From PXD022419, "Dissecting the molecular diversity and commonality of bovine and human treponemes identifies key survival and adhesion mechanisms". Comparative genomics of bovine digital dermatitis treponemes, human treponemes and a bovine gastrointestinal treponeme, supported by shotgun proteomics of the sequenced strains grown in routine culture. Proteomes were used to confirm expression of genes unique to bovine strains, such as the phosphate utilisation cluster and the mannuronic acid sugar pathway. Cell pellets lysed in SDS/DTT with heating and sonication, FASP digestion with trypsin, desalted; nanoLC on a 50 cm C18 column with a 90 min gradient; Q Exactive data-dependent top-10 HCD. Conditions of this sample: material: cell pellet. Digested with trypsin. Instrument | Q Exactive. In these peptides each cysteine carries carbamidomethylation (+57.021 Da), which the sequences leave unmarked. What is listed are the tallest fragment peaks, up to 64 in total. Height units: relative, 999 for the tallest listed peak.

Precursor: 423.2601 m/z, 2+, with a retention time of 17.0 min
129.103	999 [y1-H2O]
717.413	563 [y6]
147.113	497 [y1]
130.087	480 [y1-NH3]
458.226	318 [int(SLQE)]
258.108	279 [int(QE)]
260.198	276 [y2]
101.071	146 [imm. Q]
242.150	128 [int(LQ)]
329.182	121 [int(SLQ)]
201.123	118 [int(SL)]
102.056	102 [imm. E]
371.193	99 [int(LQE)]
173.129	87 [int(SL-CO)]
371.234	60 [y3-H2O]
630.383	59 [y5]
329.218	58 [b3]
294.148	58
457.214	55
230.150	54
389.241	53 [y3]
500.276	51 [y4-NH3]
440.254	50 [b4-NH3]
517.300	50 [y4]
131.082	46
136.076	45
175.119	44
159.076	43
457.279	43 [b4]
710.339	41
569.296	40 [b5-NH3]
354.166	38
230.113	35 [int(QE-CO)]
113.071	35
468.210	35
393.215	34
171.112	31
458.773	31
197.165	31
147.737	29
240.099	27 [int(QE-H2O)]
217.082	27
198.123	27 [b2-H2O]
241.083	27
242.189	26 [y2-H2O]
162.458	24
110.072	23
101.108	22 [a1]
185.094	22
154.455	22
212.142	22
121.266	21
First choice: KSLQEIK
P(correct): 50%
Could also be: KSLQELK, probability 50%
These differ only by I and L, which have the same mass.